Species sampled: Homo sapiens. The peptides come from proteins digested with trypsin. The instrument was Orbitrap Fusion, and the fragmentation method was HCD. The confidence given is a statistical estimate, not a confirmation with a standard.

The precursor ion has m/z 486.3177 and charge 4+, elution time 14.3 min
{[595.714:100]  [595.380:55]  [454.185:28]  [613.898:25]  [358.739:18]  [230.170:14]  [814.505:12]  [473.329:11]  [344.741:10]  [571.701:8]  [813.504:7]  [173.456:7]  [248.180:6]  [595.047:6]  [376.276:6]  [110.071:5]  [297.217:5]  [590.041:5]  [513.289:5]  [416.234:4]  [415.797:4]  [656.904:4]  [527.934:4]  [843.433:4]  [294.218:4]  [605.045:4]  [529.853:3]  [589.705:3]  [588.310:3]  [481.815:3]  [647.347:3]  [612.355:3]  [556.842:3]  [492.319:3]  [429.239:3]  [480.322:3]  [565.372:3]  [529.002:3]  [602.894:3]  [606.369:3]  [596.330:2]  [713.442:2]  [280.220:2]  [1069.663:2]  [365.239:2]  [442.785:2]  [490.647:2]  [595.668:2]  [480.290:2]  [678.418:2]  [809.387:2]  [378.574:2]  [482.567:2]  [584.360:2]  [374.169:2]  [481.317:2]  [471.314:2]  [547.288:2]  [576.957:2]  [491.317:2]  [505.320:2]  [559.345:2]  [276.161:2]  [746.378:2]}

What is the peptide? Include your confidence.
- [TMT6plex]-K[TMT6plex]EPAVEK[TMT6plex]PK[TMT6plex] | 0.99

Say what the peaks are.
613.898 y(7)++, 358.739 b(2)++, 230.170 cleaved tag, 473.329 y(2), 376.276 y(1), 415.797 y(3)++, 294.218 b(1)++, 529.853 y(5)++, 481.815 parent-H2O++++, 556.842 b(6)++, 492.319 b(5)++, 480.322 y(4)++, 565.372 y(6)++, 442.785 b(4)++, 490.647 b(7)+++, 678.418 y(8)++, 584.360 int EK[TMT6plex]P, 471.314 y(4)-H2O++

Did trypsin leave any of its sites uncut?
Yes, 1: after K1.

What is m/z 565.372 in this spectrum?
That's y(6)++ at m/z 565.372, in other words the last 6 residues (AVEKPK), charge 2+.

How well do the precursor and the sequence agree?
Calculation gives m/z 486.3181, hence an error of -0.9 ppm.